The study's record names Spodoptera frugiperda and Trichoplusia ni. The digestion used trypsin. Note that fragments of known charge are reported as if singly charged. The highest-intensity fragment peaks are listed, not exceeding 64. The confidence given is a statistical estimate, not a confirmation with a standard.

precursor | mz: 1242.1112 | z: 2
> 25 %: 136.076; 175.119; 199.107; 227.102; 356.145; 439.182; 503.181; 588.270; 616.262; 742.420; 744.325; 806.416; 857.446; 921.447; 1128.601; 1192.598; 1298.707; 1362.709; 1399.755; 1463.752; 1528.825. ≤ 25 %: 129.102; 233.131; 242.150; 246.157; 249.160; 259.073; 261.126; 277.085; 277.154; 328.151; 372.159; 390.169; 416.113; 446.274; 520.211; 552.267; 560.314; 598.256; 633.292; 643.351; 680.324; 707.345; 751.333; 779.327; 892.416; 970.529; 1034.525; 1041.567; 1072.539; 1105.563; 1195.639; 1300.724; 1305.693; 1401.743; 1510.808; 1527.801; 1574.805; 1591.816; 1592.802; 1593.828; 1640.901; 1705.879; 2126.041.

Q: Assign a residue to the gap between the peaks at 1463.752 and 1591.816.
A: Difference 128.064, in line with glutamine (Q) (residue mass 128.059).

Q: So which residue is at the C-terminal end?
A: R, arginine.

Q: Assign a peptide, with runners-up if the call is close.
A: IYPEEM[Oxidation]IQTGISAIDVM[Oxidation]NSIAR 99%

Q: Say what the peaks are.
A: {"imm Y": 136.076, "y1": 175.119, "y2": 246.157, "a2": 249.160, "b2": 277.154, "PEE internal": 356.145, "YPE internal": 390.169, "y4": 446.274, "PEEM[Oxidation] internal": 503.181, "y5": 560.314, "PEEM[Oxidation]I internal": 616.262, "y6-64": 643.351, "y6": 707.345, "y7-64": 742.420, "PEEM[Oxidation]IQ internal": 744.325, "a6": 751.333, "b6": 779.327, "y7": 806.416, "y8-64": 857.446, "b7": 892.416, "y8": 921.447, "y9-64": 970.529, "y9": 1034.525, "y10-64": 1041.567, "y10": 1105.563, "y11-64": 1128.601, "y11": 1192.598, "y13-64": 1298.707, "y12": 1305.693, "y13": 1362.709, "y14-64": 1399.755, "y14": 1463.752, "y15-17": 1574.805, "y15": 1591.816, "y16-64": 1640.901}

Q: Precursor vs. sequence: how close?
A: Computed m/z 1242.1115, giving -0.2 ppm error.

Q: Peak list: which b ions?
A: b2, b6 and b7.

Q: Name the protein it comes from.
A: Vacuolar proton pump subunit B (LOC118270369, A0A9R0D6B8, Spodoptera frugiperda), residues 147 to 168 (not unique: other genes encoding it, 3).

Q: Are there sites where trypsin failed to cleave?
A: Missed sites: 0.